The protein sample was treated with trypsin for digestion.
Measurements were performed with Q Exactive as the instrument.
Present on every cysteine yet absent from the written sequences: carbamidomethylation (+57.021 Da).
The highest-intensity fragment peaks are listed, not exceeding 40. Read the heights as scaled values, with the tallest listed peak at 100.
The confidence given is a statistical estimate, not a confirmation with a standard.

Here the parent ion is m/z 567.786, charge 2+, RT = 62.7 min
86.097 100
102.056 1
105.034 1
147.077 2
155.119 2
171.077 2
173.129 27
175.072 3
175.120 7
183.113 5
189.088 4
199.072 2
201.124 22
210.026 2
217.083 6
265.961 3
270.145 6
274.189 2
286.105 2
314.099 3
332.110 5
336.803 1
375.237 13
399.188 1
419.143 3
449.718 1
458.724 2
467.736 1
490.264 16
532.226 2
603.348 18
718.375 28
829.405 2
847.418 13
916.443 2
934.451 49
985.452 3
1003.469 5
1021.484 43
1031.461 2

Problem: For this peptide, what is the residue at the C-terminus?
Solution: Arginine, written R.

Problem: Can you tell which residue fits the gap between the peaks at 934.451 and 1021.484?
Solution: The match is serine (S): gap 87.033, residue mass 87.032.

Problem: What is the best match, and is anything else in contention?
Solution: ISSEDIDTVR
How sure: high
Competing matches: n/a

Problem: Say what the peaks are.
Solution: imm L/I 86.097, imm E 102.056, internal SS-28 147.077, a2 173.129, internal SS 175.072, y1 175.120, b2-18 183.113, internal SE-28 189.088, internal SE-18 199.072, b2 201.124, internal SE 217.083, b3-18 270.145, y2 274.189, internal SED-18 314.099, internal SED 332.110, y3 375.237, b4-18 399.188, internal SSED 419.143, y8-18^2+ 458.724, y4 490.264, b5 532.226, y5 603.348, y6 718.375, y7-18 829.405, y7 847.418, y8-18 916.443, y8 934.451, y9-18 1003.469, y9 1021.484

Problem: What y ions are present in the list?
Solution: y1, y2, y3, y4, y5, y6, y7, y8 and y9.